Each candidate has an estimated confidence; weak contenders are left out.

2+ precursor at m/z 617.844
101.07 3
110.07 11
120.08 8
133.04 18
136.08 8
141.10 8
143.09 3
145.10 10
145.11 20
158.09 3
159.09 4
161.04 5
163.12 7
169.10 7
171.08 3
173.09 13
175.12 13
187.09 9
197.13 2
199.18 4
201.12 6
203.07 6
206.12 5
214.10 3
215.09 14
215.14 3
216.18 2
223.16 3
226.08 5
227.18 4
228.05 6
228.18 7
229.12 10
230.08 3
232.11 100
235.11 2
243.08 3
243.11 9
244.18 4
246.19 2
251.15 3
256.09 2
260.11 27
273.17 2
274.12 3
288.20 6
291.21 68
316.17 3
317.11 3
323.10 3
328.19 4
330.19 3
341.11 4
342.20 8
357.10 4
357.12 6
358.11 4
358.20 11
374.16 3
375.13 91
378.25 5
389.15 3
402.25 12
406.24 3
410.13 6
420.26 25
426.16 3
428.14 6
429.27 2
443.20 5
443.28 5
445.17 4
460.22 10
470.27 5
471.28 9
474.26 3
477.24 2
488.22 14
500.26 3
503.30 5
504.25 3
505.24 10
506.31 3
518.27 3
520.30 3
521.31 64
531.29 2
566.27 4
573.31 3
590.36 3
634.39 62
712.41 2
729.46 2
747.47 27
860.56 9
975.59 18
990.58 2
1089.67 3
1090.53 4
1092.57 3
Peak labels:
* 291.21 = y1 +K[iTRAQ4plex]
* 420.26 = y2 +E
* 521.31 = y3 +T
* 634.39 = y4 +I
* 747.47 = y5 +I
* 860.56 = y6 +L
* 975.59 = y7 +D
* 260.11 = b2 +C[Carbamidomethyl]V
* 375.13 = b3 +D
* 488.22 = b4 +L
* 402.25 = y2-18
* 503.30 = y3-18
* 729.46 = y5-18
* 357.12 = b3-18
* 133.04 = a1
* 232.11 = a2
* 460.22 = a4
* 197.13 = internal-IT-18
* 199.18 = internal-LI-28
* 201.12 = internal-DL-28
* 215.14 = internal-IT
* 227.18 = internal-LI
* 229.12 = internal-DL
* 328.19 = internal-VDL
* 342.20 = internal-DLI
* 145.11 = intact tag
Possible sequences:
* C[Carbamidomethyl]VDLIITEK[iTRAQ4plex]: firm
Molecular formula: C51[13C]3H95N12[15N]O17S
Calculated mass: 1233.6761 Da
Intensity explained: 64%
Measured neutral mass: 1233.673 Da
Residues the ladder does not order: C1-V2

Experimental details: Sampled organism(s): Mus musculus. Proteolytic enzyme: trypsin. Mass spectrometer: Q Exactive.